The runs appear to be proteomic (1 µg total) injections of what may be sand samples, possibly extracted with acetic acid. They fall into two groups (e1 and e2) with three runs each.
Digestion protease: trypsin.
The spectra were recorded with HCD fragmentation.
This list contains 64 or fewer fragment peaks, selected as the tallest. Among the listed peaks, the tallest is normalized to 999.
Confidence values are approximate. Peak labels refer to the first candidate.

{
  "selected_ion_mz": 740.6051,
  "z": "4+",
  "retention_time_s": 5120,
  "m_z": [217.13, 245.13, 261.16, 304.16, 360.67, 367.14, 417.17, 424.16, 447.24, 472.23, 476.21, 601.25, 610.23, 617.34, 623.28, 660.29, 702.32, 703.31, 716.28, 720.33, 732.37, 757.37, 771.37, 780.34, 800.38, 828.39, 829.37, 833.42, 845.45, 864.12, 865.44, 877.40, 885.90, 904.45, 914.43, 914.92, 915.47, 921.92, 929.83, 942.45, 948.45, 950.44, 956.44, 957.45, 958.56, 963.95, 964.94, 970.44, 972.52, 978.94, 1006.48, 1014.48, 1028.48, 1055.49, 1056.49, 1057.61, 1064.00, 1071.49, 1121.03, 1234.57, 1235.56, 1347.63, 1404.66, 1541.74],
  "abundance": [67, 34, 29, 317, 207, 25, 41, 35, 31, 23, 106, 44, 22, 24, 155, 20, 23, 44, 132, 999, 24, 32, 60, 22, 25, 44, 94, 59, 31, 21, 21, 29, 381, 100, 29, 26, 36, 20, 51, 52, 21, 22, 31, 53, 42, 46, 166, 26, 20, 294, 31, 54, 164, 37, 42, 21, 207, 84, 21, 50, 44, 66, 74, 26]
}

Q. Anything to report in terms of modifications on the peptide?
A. No reportable modification.

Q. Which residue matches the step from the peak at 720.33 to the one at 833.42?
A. With a residue mass of 113.08, leucine or isoleucine (L/I) matches the gap of 113.09.

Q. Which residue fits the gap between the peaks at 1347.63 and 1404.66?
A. The gap comes to 57.03. The residue that fits is glycine (G), residue mass 57.02.

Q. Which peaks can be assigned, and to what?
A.
mz,ion
304.16,y2 +ER
476.21,y4 +GD
623.28,y5 +F
720.33,y6 +P
360.67,y6 2+
833.42,y7 +I
904.45,y8 +A
601.25,b5
716.28,b6 +D
829.37,b7 +L
942.45,b8 +L
1071.49,b9 +E
1347.63,b11 +YL
1404.66,b12 +G
771.37,b13 2+ +H
828.39,b15 2+ +GG
885.90,b16 2+ +D
978.94,b17 2+ +W
1028.48,b18 2+ +V
1064.00,b19 2+ +A
702.32,y6-H2O
703.31,y6-NH3
877.40,b16-NH3 2+
217.13,int(PF-CO)
245.13,int(PF)
367.14,int(HGGD)

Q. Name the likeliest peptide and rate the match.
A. DREAEDLLEYLGHGGDWVAIPFGDER
Match probability: 0.99